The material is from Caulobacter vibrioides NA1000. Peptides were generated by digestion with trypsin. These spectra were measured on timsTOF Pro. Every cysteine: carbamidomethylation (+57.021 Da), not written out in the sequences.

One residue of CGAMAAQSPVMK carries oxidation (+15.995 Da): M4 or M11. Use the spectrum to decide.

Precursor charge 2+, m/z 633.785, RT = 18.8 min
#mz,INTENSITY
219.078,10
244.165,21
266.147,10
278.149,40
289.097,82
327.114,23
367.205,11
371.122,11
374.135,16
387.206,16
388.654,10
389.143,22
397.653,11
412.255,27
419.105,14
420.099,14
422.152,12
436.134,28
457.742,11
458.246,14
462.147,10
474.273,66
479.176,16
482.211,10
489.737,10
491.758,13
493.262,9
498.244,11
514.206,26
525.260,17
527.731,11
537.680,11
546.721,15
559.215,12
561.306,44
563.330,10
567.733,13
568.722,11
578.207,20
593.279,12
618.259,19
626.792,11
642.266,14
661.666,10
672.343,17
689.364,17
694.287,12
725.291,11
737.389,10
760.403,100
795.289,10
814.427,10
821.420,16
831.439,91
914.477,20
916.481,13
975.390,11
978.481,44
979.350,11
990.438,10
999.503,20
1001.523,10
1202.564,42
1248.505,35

The site is M4, that is, CGAM(ox)AAQSPVMK. y4 at 474.273, y7 at 760.403 and y8 at 831.439 can be explained by M4 but not by M11.

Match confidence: 99%
What each peak is: 219.078 is AM(ox) internal; 278.149 is y2; 289.097 is b3; 436.134 is b4; 457.742 is y9-64(2+); 474.273 is y4; 489.737 is y9(2+); 493.262 is y10-64(2+); 514.206 is b6-64; 525.260 is y10(2+); 561.306 is y5; 578.207 is b6; 642.266 is b7-64; 672.343 is y6-17; 689.364 is y6; 760.403 is y7; 831.439 is y8; 914.477 is y9-64; 978.481 is y9